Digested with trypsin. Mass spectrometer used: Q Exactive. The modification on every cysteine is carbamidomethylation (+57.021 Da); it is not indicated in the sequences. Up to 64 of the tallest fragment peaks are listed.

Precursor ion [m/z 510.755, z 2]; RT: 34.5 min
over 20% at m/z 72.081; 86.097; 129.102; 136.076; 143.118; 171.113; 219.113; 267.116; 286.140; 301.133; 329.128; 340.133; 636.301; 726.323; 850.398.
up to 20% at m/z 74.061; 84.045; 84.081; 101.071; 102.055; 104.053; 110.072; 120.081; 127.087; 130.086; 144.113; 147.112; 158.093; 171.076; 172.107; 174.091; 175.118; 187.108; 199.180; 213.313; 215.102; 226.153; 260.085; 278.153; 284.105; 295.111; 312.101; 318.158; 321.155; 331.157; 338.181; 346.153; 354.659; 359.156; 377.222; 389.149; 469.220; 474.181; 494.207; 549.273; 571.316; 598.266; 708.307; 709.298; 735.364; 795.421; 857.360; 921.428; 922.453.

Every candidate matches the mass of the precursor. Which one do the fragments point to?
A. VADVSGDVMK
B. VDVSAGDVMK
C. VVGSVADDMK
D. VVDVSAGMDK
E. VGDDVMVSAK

Choice A (VADVSGDVMK). How many b and y ions match? 10 for A, 6 for B, 3 for C, 3 for D and 2 for E.

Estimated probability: 99%
What each peak is: 72.08 imm. V, 84.08 imm. K-NH3, 104.05 imm. M, 129.10 y1-H2O, 130.09 y1-NH3, 143.12 a2, 147.11 y1, 171.11 b2, 260.09 internal-SGD, 278.15 y2, 286.14 b3, 359.16 internal-DVSG, 377.22 y3, 549.27 y5, 636.30 y6, 735.36 y7, 850.40 y8, 921.43 y9